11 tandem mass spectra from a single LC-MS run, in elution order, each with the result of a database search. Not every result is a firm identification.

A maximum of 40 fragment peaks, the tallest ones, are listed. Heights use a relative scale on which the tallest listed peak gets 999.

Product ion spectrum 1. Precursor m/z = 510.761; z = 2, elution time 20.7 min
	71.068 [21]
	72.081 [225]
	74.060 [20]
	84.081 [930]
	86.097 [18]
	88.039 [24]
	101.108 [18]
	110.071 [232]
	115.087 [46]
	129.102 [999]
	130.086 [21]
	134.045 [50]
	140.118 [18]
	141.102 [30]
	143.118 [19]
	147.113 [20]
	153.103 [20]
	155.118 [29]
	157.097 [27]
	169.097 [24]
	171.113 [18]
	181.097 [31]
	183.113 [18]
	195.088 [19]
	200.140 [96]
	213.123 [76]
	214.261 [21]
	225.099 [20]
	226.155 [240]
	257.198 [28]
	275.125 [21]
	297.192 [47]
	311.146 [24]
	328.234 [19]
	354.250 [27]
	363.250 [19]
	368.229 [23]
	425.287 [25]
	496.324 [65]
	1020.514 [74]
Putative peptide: no peptide assigned

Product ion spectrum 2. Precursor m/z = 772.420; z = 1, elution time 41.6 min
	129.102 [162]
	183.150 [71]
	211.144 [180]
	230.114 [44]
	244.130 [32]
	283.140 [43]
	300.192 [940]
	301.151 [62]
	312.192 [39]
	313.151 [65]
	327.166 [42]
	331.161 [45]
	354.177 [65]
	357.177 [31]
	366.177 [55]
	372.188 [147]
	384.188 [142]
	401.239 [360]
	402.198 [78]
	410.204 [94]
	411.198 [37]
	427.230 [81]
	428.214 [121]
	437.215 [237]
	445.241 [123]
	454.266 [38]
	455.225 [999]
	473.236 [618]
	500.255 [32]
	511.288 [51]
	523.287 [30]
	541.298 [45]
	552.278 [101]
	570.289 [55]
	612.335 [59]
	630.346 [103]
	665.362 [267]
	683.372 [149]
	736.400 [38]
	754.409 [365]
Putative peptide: AATGATPIA - confident
Theoretical neutral mass: 771.4127 Da
Stretches of unproven order: none
Assignments: int(PI-CO) = 183.150, int(PI) = 211.144, int(ATG) = 230.114, b3 = 244.130, b4-H2O = 283.140, y3 = 300.192, b4 = 301.151, int(TPI) = 312.192, int(GATP) = 327.166, int(TGAT) = 331.161, b5-H2O = 354.177, b5 = 372.188, y4 = 401.239, a6 = 445.241, y5-H2O = 454.266, b6-H2O = 455.225, b6 = 473.236, y6-H2O = 511.288, b7-H2O = 552.278, b7 = 570.289, y7-H2O = 612.335, y7 = 630.346, b8-H2O = 665.362, b8 = 683.372, prec-H2O = 754.409

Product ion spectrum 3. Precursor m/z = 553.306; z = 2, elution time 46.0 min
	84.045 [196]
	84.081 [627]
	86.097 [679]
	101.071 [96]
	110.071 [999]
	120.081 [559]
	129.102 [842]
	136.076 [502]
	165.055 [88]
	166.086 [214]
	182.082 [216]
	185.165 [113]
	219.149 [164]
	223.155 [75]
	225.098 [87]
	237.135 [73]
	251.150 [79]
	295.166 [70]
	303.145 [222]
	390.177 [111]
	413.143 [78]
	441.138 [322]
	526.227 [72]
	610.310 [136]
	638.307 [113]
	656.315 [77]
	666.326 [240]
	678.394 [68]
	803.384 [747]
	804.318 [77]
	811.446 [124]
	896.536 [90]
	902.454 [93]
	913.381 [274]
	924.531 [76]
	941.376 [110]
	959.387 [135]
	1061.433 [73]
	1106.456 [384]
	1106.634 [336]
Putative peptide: unknown

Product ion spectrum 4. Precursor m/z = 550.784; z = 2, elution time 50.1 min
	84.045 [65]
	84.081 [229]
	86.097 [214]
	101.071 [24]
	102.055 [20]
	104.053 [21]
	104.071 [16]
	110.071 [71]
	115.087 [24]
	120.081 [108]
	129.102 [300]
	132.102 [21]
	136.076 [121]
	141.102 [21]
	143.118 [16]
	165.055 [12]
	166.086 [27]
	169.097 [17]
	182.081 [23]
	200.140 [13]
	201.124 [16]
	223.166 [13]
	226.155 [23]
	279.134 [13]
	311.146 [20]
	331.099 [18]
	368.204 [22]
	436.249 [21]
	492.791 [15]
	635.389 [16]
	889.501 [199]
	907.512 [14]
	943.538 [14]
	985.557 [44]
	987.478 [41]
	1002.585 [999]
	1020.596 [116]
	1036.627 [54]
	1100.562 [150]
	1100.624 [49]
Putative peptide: unidentified

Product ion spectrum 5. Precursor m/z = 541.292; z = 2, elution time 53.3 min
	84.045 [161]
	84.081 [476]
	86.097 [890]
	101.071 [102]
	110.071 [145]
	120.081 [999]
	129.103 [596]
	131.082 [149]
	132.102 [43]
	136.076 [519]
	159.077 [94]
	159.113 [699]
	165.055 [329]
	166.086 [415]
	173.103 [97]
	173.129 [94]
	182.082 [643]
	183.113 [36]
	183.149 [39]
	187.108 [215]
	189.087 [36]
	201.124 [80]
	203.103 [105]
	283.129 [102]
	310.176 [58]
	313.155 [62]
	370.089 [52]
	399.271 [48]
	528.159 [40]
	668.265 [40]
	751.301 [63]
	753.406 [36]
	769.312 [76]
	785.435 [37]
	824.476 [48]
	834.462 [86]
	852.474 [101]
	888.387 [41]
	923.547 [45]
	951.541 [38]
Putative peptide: no reliable match

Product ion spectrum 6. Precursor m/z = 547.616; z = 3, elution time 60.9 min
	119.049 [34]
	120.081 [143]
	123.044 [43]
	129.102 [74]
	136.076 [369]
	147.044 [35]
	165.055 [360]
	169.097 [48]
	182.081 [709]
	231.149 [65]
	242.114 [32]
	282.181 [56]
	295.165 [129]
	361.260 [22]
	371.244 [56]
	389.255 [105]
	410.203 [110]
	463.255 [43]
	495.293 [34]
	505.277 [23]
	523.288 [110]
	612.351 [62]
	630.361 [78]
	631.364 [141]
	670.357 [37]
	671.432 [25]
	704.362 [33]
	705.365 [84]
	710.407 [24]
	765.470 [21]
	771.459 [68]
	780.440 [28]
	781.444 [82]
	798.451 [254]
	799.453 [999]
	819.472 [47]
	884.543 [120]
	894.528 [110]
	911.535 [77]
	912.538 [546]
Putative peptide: unidentified

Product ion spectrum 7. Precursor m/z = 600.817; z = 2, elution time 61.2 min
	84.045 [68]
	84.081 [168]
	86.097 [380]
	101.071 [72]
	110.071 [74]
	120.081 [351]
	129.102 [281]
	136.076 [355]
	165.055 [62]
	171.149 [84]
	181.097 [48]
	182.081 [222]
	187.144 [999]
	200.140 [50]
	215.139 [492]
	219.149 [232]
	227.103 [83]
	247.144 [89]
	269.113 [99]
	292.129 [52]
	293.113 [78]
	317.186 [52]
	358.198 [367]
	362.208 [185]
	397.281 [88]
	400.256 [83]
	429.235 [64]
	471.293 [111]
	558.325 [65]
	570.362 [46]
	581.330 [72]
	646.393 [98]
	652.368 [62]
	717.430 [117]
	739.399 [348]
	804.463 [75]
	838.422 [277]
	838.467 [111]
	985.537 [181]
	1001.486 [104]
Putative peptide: unknown
Some peaks fit a peptide that may have been co-isolated: TIFVSAKLASY [z=2] - y1 = 182.081, b2 = 215.139, y2 = 269.113, b3 = 362.208, y5 = 581.330, y6 = 652.368, y7 = 739.399, y8 = 838.467, y9 = 985.537

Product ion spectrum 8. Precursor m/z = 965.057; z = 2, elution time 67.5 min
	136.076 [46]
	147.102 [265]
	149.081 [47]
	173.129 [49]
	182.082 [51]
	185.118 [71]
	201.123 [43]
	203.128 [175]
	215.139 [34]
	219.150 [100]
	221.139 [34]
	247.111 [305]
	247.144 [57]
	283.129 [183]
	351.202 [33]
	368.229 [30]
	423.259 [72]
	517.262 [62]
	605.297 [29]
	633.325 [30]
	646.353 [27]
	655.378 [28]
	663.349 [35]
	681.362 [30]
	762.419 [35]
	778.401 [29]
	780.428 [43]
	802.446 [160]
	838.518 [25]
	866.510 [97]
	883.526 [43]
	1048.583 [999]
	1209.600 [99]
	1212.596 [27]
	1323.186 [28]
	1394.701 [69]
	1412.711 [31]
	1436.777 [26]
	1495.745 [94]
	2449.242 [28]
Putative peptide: unknown

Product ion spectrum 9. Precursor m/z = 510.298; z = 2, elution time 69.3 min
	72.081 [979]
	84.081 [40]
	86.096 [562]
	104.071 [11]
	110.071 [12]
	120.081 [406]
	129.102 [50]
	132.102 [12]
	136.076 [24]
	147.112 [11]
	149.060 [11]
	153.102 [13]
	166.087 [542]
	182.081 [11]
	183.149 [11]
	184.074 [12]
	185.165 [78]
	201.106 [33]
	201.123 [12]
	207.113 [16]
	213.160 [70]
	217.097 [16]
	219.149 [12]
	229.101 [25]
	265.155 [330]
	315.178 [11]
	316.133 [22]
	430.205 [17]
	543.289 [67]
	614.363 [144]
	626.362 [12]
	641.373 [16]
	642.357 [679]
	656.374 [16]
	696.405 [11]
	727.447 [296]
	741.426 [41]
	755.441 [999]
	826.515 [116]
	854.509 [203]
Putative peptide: SARDLVIVF - fairly confident
Theoretical neutral mass: 1018.5811 Da
Stretches of unproven order: S1-R3
Assignments: imm. V = 72.081, imm. L/I = 86.096, imm. F = 120.081, y1 = 166.087, int(LV-CO) = 185.165, int(LV) = 213.160, y2 = 265.155, b3 = 315.178, b4 = 430.205, b5 = 543.289, a6 = 614.363, b6 = 642.357, a7 = 727.447, b7 = 755.441, a8 = 826.515, b8 = 854.509

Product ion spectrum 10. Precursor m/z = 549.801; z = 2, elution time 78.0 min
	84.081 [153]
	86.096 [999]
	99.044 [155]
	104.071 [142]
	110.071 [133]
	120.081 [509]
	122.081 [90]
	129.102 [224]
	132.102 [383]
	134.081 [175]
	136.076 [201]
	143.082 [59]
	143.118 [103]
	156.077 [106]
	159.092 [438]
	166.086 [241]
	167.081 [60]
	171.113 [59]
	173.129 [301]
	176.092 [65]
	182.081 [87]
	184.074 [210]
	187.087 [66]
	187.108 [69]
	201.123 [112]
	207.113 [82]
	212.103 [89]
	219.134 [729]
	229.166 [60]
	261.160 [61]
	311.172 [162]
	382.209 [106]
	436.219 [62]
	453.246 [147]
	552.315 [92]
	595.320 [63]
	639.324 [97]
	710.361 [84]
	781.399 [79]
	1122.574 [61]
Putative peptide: AAWPNVAAVSI - fairly confident
Theoretical neutral mass: 1097.5869 Da
Stretches of unproven order: W3-V6
Assignments: imm. L/I = 86.096, y1 = 132.102, b2 = 143.082, int(VA-CO) = 143.118, imm. W = 159.092, int(VA) = 171.113, int(VS) = 187.108, y2-H2O = 201.123, int(PN) = 212.103, y2 = 219.134, int(PNV) = 311.172, int(PNVA) = 382.209, int(PNVAA) = 453.246, int(PNVAAV) = 552.315, b6 = 639.324, b7 = 710.361, b8 = 781.399

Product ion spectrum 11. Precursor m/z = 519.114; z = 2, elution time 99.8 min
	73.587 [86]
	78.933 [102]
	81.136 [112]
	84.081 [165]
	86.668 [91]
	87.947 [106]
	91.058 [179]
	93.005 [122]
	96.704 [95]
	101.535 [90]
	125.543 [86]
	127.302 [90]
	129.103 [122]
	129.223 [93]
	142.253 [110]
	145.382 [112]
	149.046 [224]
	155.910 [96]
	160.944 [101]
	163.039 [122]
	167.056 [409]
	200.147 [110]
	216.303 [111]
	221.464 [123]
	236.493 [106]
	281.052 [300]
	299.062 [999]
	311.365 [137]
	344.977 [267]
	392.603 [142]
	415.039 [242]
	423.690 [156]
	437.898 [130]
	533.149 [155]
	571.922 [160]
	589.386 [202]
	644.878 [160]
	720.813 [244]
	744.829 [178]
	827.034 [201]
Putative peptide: unidentified

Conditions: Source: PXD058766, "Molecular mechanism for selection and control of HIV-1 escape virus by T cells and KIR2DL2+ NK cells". Species listed for the study: Homo sapiens and Human immunodeficiency virus 1. HLA class I-peptide complexes immunoprecipitated with W6/32 from infected cells, acid-eluted, RP-HPLC pre-fractionated into odd/even pools; nanoLC C18 60 min gradient, Q Exactive HF-X DDA, HCD. Experimental condition: strain: CD4.221-C*12:02; material: B lymphoblastoid cells; treatment: HIV-1 NL4-3 PolV472A infection; genotype: virus Pol V472A mutant; time: 3 days post infection; extract: HLA class I peptides (W6/32 immunoprecipitation); fraction: even fraction pool. A protease was not used on the sample before the peptides were measured.